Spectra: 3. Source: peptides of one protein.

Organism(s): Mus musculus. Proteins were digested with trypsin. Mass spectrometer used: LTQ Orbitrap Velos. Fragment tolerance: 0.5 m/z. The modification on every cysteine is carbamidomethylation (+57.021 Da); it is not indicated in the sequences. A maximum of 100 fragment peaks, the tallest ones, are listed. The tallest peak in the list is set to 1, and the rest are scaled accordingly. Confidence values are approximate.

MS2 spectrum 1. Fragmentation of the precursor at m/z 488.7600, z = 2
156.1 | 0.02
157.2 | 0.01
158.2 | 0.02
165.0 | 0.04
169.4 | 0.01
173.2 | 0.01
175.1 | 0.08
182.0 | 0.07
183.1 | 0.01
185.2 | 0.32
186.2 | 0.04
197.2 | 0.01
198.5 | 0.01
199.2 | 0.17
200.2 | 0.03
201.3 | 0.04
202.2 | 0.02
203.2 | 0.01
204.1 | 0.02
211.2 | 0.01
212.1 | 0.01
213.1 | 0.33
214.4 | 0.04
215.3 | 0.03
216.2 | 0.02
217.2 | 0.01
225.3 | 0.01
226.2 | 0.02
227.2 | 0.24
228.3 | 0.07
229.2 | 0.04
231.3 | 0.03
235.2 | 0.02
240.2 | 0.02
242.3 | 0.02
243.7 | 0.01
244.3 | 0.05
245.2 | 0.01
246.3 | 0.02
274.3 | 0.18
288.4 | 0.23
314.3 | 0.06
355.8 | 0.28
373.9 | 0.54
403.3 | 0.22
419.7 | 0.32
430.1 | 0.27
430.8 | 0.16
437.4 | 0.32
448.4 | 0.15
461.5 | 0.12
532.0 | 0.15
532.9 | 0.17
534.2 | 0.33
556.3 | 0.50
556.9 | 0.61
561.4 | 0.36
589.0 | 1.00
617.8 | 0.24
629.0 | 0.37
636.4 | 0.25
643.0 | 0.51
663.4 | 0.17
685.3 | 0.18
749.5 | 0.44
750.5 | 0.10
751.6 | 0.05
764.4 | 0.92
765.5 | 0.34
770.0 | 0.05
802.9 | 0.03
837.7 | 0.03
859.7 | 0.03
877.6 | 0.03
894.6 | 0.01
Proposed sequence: VLTEMEVR
Posterior probability: 99%
Ion assignments: {"y1": 175.1, "a2": 185.2, "b2": 213.1, "y2": 274.3, "b3": 314.3, "y3": 403.3, "y4": 534.2, "b5-H2O": 556.3, "y5": 663.4, "b6-H2O": 685.3, "y6": 764.4, "y6 iso1": 765.5, "y7": 877.6}

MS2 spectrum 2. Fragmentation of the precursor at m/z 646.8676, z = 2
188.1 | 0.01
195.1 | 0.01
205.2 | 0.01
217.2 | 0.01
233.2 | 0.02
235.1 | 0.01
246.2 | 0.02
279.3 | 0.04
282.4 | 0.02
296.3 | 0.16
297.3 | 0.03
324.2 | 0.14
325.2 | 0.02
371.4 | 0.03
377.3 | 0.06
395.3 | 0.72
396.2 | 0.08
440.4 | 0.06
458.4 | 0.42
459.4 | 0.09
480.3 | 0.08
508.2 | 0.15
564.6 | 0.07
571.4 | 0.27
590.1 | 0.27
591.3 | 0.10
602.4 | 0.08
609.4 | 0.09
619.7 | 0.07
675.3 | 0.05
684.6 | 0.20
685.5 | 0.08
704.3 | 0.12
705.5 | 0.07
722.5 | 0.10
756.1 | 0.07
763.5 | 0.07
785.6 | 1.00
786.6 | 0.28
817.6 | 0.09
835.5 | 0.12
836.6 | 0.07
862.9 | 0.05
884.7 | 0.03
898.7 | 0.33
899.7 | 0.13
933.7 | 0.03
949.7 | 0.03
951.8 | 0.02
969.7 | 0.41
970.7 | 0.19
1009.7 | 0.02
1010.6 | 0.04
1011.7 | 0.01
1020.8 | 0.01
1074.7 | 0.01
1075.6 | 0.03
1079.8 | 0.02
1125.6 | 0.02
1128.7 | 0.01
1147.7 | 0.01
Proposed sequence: CYAITLLPTIK
Posterior probability: 99%
Ion assignments: {"a2": 296.3, "b2": 324.2, "b3-H2O": 377.3, "b3": 395.3, "b3 iso1": 396.2, "y4-H2O": 440.4, "y4": 458.4, "y4 iso1": 459.4, "a4": 480.3, "b4": 508.2, "y5": 571.4, "b5": 609.4, "y6": 684.6, "y6 iso1": 685.5, "b6-H2O": 704.3, "b6-H2O iso1": 705.5, "b6": 722.5, "y7": 785.6, "y7 iso1": 786.6, "b7-H2O": 817.6, "b7": 835.5, "b7 iso1": 836.6, "y8": 898.7, "y8 iso1": 899.7, "y9-H2O": 951.8, "y9": 969.7, "y9 iso1": 970.7, "b10-H2O": 1128.7}

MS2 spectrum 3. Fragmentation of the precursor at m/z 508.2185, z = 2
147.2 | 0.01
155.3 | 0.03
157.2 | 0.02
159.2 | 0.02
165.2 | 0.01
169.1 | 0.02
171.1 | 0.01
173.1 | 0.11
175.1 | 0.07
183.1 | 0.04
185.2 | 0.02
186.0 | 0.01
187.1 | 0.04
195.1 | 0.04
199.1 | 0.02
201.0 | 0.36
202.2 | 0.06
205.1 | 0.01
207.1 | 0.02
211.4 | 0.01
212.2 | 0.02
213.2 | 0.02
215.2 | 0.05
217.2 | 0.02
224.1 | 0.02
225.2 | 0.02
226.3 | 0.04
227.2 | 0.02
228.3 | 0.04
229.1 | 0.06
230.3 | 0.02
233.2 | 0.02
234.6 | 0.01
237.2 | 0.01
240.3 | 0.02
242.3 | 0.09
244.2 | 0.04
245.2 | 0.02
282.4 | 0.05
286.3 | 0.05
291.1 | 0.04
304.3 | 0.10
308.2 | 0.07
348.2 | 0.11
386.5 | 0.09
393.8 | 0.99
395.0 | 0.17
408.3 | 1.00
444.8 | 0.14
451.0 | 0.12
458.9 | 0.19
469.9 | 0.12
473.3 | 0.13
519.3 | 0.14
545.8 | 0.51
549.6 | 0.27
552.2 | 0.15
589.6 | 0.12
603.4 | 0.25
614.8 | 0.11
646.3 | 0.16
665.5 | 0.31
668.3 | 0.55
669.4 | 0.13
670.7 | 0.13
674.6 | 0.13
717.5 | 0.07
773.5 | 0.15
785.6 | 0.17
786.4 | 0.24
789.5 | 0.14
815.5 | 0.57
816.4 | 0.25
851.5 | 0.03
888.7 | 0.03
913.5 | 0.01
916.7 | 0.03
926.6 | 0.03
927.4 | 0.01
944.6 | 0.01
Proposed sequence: AEFCGFER
Posterior probability: 99%
Ion assignments: {"a2": 173.1, "y1": 175.1, "b2-H2O": 183.1, "b2": 201.0, "y2-H2O": 286.3, "y2": 304.3, "b3": 348.2, "y6++": 408.3, "y3": 451.0, "y5": 668.3, "y5 iso1": 669.4, "y6": 815.5, "y6 iso1": 816.4}

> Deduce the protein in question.
Cation channel sperm-associated auxiliary subunit beta (Catsperb, A2RTF1).

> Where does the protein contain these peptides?
VLTEMEVR (166-173), AEFCGFER (281-288), CYAITLLPTIK (818-828).

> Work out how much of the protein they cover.
27 of 1109 residues (2%).